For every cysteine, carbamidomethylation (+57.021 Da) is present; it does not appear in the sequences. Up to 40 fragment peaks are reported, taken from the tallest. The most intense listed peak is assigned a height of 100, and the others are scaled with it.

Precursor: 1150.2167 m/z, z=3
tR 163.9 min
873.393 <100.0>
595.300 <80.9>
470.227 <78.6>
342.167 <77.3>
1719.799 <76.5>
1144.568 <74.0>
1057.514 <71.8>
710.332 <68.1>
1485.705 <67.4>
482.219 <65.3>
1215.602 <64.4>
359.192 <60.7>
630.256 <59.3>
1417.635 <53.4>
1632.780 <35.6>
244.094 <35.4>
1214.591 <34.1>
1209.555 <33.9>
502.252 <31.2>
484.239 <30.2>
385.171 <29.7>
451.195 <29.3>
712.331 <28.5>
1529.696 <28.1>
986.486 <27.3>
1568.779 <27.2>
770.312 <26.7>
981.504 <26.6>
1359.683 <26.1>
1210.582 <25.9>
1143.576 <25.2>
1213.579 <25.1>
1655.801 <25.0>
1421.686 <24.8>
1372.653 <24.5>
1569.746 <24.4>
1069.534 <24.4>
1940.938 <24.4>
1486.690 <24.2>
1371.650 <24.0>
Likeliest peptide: (ac)-LADQCTGLQGFLVFHSFGGGTGSGFTSLLM(ox)ER (weak, 40%)
Measured neutral mass: 3447.628 Da
Fragment annotation: b3 = 342.167; y3 = 451.195; b4 = 470.227; b5 = 630.256; b7-H2O = 770.312; y9 = 1069.534; y23(2+) = 1210.582; y11 = 1213.579; y11 M+1 = 1214.591; y26(2+) = 1359.683; y13 = 1371.650; y13 M+1 = 1372.653; y15 = 1485.705; y16-CH4SO = 1568.779; y16 = 1632.780; y17-CH4SO = 1655.801; y17 = 1719.799

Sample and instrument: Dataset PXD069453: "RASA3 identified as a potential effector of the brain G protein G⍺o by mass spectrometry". The origin of the sample is Mus musculus. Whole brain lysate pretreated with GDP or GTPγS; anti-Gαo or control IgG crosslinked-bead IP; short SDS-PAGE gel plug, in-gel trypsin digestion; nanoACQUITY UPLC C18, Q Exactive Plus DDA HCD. Protease for the digest: trypsin. Spectra from Q Exactive Plus.